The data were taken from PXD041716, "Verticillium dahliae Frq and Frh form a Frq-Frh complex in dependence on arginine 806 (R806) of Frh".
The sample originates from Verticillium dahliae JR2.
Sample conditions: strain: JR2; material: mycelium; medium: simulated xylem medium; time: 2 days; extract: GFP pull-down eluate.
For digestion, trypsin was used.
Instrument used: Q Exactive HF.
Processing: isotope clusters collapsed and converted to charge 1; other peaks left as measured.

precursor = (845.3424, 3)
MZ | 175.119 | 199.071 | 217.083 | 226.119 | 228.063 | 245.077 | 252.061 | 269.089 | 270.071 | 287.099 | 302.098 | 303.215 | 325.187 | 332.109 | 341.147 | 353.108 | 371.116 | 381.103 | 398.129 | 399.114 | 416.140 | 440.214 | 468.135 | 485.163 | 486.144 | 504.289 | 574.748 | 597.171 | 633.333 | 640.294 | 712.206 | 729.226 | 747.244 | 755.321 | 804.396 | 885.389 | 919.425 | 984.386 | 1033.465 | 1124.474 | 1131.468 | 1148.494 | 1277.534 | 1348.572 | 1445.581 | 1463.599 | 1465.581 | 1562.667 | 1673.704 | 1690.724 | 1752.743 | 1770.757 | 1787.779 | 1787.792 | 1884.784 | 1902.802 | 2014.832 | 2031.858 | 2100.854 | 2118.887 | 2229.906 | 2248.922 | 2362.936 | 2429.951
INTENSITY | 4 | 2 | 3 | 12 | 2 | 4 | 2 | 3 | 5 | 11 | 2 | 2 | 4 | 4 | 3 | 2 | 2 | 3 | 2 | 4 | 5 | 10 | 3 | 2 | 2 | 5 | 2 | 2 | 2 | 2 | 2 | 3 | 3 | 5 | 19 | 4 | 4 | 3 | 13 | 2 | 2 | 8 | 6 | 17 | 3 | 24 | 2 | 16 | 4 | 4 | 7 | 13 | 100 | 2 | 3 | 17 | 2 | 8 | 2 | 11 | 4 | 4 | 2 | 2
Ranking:
- NGDESEDPQVDAEDNDGNESNKR - 0.99
Modified residues: none
Calculated monoisotopic mass: 2533.0073 Da
Matched intensity: 90%
Cleavages seen: 19 of 22
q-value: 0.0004
Measured neutral mass: 2533.005 Da
Order not shown by the fragments: N1-G2, G17-N18, S20-N21
Explained peaks:
175.119 y1
303.215 y2
504.289 y4
633.333 y5
804.396 y7
919.425 y8
1033.465 y9
1148.494 y10
574.748 y10^2
1277.534 y11
1348.572 y12
1463.599 y13
1562.667 y14
1690.724 y15
1787.779 y16
1902.802 y17
2031.858 y18
2118.887 y19
1124.474 y20^2
2362.936 y21
287.099 b3
416.140 b4
747.244 b7
1131.468 y10-NH3
1445.581 y13-H2O
1673.704 y15-NH3
1770.757 y16-NH3
885.389 y16-H2O^2
1884.784 y17-H2O
2014.832 y18-NH3
2100.854 y19-H2O
2229.906 y20-H2O
269.089 b3-H2O
270.071 b3-NH3
398.129 b4-H2O
399.114 b4-NH3
485.163 b5-H2O
486.144 b5-NH3
729.226 b7-H2O
199.071 ES-H2O internal
217.083 ES internal
226.119 PQ internal
245.077 DE internal
302.098 GDE internal
325.187 PQV internal
332.109 DES internal
341.147 DPQ internal
440.214 DPQV internal
640.294 PQVDAE internal